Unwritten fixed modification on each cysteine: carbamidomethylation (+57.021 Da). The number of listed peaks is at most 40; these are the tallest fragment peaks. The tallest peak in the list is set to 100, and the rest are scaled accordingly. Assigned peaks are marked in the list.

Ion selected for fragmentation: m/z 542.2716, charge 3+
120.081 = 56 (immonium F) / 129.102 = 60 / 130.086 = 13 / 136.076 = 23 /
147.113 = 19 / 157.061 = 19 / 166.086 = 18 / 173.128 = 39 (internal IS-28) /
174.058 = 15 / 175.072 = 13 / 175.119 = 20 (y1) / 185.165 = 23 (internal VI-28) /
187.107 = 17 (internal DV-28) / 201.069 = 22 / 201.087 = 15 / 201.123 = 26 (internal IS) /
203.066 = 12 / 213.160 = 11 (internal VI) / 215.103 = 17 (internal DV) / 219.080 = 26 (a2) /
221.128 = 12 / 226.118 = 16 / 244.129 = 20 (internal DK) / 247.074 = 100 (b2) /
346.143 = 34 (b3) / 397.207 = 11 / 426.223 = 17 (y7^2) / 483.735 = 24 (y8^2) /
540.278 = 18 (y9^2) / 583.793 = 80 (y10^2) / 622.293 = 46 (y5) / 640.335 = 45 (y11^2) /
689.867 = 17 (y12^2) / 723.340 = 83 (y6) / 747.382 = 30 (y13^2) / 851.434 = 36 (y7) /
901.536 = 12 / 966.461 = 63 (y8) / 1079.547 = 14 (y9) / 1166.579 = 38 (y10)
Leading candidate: MDVISIDKTGENFR (prob. 99%)
Modifications: none; Precursor error: +0.2 ppm; Source protein: Small ribosomal subunit protein eS4, X isoform (RPS4X, P62701); Position in protein: 87-100; Protein's organism: Homo sapiens; Measured neutral mass: 1623.793 Da; Order taken from the database: G10-F13

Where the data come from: The sample was prepared from Homo sapiens. Recorded for this sample: material: lung tissue; clinical group: adjacent non-malignant lung tissue; method: nanoLC-MS/MS, Q Exactive Plus, data-dependent, label-free. Ion dissociation was performed by HCD.